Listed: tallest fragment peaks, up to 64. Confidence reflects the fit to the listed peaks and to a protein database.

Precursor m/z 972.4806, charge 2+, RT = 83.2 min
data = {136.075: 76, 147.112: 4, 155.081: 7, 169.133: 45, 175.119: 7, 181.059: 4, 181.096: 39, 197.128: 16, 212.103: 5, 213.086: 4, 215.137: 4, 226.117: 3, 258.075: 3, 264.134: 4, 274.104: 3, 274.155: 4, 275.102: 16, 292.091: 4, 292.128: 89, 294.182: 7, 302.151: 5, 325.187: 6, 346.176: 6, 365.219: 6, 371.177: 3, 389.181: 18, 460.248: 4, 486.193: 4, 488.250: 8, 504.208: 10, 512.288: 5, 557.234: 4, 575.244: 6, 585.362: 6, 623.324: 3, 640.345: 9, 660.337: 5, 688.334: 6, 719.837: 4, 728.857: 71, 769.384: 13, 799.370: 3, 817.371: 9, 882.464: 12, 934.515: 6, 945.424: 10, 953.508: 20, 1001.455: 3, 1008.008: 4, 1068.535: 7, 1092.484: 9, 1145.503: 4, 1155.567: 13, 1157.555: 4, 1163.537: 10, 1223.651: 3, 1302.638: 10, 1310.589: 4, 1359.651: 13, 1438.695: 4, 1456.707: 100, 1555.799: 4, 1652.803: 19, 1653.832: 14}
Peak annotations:
m/z 136.075: immonium Y
m/z 147.112: y1+
m/z 155.081: int. PG
m/z 169.133: int. PV-CO
m/z 197.128: int. PV
m/z 226.117: int. QP
m/z 264.134: a2+
m/z 274.104: int. SDA
m/z 275.102: b2-NH3+
m/z 292.128: b2+
m/z 294.182: y2+
m/z 302.151: int. PGF
m/z 325.187: int. QPV
m/z 365.219: y3+
m/z 371.177: b3-H2O+
m/z 389.181: b3+
m/z 488.250: b4+
m/z 504.208: int. PGFSD
m/z 512.288: y4+
m/z 575.244: int. PGFSDA
m/z 623.324: y5-NH3+
m/z 640.345: y5+
m/z 728.857: y13++
m/z 769.384: y6+
m/z 882.464: y7+
m/z 953.508: y8+
m/z 1068.535: y9+
m/z 1155.567: y10+
m/z 1157.555: b11-H2O+
m/z 1302.638: y11+
m/z 1359.651: y12+
m/z 1438.695: y13-H2O+
m/z 1456.707: y13+
m/z 1555.799: y14+
m/z 1652.803: y15+
Matches:
1. YQPVPGFSDALEQFAFK (0.99)
Modifications: none; Formula: C93H130N20O26; Matched intensity: 77%; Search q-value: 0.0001; Protein: Cytochrome b-c1 complex subunit 2, mitochondrial (ASPBRDRAFT_56991, A0A1L9UC73); Taxon: Aspergillus brasiliensis; Measured neutral mass: 1942.947 Da

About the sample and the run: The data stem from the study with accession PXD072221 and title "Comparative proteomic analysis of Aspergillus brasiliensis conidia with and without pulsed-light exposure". The sample analysed here came from Aspergillus brasiliensis CBS 101740. Sample conditions: strain: CBS 101740; material: conidia; treatment: untreated control; dose: 0 J/cm2. Digestion enzyme: trypsin. Instrument for these spectra: Q Exactive HF.